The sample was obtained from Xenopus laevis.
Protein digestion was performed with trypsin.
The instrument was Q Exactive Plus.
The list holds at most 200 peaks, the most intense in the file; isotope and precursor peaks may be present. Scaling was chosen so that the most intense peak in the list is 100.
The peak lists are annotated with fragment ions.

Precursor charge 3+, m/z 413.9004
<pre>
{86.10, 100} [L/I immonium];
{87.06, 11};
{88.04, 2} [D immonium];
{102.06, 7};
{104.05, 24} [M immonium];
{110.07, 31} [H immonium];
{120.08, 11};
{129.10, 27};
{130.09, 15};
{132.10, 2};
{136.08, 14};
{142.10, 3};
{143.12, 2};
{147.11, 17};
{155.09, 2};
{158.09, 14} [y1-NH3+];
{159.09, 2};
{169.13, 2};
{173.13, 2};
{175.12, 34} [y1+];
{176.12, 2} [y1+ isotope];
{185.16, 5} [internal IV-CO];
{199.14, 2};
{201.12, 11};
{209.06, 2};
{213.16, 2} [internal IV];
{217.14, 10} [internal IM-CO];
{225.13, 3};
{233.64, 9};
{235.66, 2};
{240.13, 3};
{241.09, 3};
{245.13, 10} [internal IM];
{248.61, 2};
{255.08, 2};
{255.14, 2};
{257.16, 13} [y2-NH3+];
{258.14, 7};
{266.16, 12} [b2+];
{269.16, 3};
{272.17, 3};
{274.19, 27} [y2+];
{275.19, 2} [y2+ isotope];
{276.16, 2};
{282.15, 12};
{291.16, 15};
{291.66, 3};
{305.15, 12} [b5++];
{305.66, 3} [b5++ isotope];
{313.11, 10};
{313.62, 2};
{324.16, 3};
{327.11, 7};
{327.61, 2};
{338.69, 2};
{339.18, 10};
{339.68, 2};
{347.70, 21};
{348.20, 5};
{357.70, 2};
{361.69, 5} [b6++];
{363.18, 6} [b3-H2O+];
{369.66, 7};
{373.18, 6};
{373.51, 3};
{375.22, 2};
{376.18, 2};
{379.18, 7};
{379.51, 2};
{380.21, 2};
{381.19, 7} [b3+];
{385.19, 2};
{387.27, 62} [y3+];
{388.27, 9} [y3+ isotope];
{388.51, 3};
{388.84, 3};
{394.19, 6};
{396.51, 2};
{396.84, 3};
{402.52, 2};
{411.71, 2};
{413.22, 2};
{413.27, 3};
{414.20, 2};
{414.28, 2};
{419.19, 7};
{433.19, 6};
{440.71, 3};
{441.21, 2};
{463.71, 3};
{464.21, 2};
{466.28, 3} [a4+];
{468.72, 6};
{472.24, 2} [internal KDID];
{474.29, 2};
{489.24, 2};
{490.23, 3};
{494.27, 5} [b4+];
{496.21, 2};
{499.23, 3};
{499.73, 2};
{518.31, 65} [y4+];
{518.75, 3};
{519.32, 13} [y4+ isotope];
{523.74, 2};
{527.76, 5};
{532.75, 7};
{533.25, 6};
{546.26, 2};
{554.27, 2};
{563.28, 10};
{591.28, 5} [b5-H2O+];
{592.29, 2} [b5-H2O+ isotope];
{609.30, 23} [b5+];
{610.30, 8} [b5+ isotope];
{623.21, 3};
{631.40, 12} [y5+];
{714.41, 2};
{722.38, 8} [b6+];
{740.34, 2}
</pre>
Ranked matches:
* HKDIDIMIVR [99%]
Theoretical neutral mass: 1238.6805 Da
Error: -0.9 ppm
Cleavages seen: 8 of 9
Precursor neutral mass: 1238.679 Da